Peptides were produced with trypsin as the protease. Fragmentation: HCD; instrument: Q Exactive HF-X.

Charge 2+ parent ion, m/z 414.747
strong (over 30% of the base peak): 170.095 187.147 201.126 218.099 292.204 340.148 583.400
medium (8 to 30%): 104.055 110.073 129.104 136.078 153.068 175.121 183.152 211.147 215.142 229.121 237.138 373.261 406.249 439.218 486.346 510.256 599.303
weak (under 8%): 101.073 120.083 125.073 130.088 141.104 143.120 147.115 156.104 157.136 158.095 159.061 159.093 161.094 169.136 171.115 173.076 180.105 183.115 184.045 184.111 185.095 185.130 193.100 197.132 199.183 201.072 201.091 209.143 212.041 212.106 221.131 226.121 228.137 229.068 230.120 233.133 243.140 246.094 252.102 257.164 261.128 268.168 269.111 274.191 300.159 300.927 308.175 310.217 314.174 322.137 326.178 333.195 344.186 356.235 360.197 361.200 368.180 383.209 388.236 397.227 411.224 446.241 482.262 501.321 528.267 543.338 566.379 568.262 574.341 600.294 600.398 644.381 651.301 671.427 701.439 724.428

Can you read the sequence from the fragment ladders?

The precursor's neutral mass is 827.479 Da, given m/z 414.747 and charge 2+.

y series, C-terminal residue first, counted from water plus a proton (19.018):
y1 175.121: +156.103 = R
y2 274.191: +99.070 = V
y3 373.261: +99.070 = V
y4 486.346: +113.085 = L/I
y5 583.400: +97.054 = P
Step from the last y ion to MH+: 245.09 = tentatively M + N, order unknown

These singly charged ions give only part of the sequence: (245.09 Da)PLVVR. Leu and Ile weigh the same, so both are written L.

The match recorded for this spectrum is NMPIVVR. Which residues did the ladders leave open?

245.09: NM, 245.083 by calculation
The whole peptide comes to 827.469 Da, against 827.479 measured.

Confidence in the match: 0.99
Annotation: 583.400 y5; 218.099 a2; 292.204 y5^2+; 373.261 y3; 175.121 y1; 486.346 y4; 104.055 imm(M); 310.217 PIV internal; 246.094 b2; 274.191 y2; 566.379 y5-17; 229.068 b2-17; 356.235 y3-17; 257.164 y2-17; 158.095 y1-17